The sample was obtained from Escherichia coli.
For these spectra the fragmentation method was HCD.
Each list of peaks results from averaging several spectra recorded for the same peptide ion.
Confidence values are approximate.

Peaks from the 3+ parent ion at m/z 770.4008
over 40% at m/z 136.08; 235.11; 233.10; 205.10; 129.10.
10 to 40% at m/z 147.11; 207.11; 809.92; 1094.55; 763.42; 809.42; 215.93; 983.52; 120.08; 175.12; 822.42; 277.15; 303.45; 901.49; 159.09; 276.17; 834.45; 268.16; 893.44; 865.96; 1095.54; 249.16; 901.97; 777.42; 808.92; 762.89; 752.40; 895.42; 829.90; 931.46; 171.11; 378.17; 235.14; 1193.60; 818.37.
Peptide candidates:
- TMLYAIN[Deamidated]GGVDEKLKM[Oxidation]QVGPK (60%)
Fragment ions: 147.11 y1 | 808.92 y15++ | 233.10 b2 | 129.10 y1-H2O | 1095.54 y20-H2O++ | 809.42 b15-NH3++ | 205.10 a2 | 136.08 immonium Y | 809.92 b15-NH3++ isotope